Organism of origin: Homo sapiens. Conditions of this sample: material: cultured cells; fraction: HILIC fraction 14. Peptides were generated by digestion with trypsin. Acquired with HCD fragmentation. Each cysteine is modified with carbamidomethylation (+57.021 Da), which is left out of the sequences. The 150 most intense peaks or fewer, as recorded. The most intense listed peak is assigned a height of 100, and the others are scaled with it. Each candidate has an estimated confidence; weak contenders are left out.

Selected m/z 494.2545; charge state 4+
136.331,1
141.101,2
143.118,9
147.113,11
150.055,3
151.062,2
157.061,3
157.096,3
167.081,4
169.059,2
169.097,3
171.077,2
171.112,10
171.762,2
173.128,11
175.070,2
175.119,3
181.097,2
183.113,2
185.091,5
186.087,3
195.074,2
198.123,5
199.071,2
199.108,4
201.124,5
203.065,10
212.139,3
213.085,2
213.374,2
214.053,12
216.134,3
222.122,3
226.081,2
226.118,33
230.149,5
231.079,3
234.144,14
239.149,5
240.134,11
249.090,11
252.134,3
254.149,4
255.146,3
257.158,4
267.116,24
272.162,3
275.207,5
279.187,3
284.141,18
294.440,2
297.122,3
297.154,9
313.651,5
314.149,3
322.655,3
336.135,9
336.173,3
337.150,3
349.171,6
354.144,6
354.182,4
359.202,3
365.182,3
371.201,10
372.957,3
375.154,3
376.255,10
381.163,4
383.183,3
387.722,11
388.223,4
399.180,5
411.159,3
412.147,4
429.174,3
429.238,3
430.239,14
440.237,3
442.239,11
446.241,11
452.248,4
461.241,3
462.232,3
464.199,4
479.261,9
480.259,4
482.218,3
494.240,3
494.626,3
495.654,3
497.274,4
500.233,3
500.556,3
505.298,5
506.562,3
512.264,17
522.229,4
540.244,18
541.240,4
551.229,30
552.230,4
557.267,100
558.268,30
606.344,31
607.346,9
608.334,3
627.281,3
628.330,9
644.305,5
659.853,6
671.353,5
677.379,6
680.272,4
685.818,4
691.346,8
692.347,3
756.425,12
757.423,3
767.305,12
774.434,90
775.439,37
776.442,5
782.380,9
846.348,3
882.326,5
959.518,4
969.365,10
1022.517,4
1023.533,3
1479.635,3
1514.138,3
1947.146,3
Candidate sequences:
#1 KQNADPQAVTM(+15.99)PATETKK, firm
Chemical formula: C82H140N24O30S; Mass error: +0.1 ppm; Explained intensity: 60%; Bond coverage: 15 of 17; Organism: Homo sapiens; Observed mass: 1972.989 Da
Peak labels: internal PA-CO 141.101 | internal AV-CO 143.118 | y1 147.113 | internal PA 169.097 | internal AV 171.112 | internal VT-CO 173.128 | internal VT-H2O 183.113 | internal DP-CO 185.091 | internal NA 186.087 | internal PQ-CO 198.123 | internal VT 201.124 | internal TK-H2O 212.139 | internal DP 213.085 | internal PQ 226.118 | internal TK 230.149 | internal TM(+15.99)-H2O 231.079 | b2-H2O 239.149 | b2-NH3 240.134 | internal TM(+15.99) 249.090 | internal AVT-H2O 254.149 | b2 257.158 | internal AVT 272.162 | y2 275.207 | internal PQA 297.154 | b3-NH3 354.182 | b3 371.201 | y3 376.255 | b7-NH3^2 383.183 | y7^2 387.722 | y7^2+i 388.223 | internal QNAD 429.174 | y8-CH4SO^2 429.238 | b4 442.239 | y8^2 461.241 | y17^4 462.232 | internal PQAVT 497.274 | internal PATET 500.233 | y4 505.298 | b5-NH3 540.244 | b5 557.267 | b5+i 558.268 | y5 606.344 | y5+i 607.346 | internal PATETK 628.330 | internal PQAVTM(+15.99) 644.305 | y6 677.379 | y7-H2O 756.425 | y7-H2O+i 757.423 | y7 774.434 | y7+i 775.439 | y7+2i 776.442 | b7 782.380 | y9 1022.517